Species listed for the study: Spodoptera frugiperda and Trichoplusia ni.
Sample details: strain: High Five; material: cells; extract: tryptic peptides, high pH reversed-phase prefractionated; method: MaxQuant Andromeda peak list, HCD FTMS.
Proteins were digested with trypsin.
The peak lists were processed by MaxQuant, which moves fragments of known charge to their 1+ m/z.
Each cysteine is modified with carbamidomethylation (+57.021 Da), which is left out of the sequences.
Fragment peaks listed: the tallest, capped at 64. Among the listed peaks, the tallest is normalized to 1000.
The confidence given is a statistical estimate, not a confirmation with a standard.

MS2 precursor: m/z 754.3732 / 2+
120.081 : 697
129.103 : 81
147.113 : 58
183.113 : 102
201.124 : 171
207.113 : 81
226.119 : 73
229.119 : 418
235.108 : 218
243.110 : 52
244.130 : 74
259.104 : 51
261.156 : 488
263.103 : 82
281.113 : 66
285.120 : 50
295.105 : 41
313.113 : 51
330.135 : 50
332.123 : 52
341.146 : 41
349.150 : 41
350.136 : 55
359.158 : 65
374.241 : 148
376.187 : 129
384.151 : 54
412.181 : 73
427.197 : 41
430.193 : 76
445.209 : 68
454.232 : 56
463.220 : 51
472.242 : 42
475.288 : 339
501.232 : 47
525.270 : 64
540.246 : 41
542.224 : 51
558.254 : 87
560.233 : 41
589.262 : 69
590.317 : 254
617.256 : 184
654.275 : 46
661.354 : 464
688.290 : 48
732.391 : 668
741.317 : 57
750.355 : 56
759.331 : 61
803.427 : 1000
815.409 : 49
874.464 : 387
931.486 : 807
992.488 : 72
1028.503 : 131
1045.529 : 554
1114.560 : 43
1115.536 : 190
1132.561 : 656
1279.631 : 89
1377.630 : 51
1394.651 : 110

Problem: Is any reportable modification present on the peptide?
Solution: No, none to report.

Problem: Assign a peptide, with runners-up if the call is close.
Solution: LDFSNGAAAADTINK (0.99)

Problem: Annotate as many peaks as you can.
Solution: Imm-F 120.081 | y1-H2O 129.103 | y1 147.113 | a2 201.124 | FS-CO internal 207.113 | b2 229.119 | FS internal 235.108 | NGA internal 243.110 | y2-NH3 244.130 | SNG internal 259.104 | y2 261.156 | DF internal 263.103 | DFS-H2O internal 332.123 | FSN internal 349.150 | DFS internal 350.136 | AADT internal 359.158 | y3 374.241 | b3 376.187 | b4-H2O 445.209 | b4 463.220 | y4 475.288 | b5-NH3 560.233 | y5 590.317 | b6-NH3 617.256 | y6 661.354 | b7-NH3 688.290 | y7 732.391 | b8-NH3 759.331 | y8 803.427 | y9 874.464 | y10 931.486 | y11-NH3 1028.503 | y11 1045.529 | y12-H2O 1114.560 | y12-NH3 1115.536 | y12 1132.561 | y13 1279.631 | y14-NH3 1377.630 | y14 1394.651

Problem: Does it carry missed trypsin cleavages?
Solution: No missed sites.

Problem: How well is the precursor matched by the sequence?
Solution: The calculated m/z is 754.3730, so the error is +0.3 ppm.

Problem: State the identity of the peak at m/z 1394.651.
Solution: mz=1394.651; ion=y14; description=the last 14 residues (DFSNGAAAADTINK), charge 1+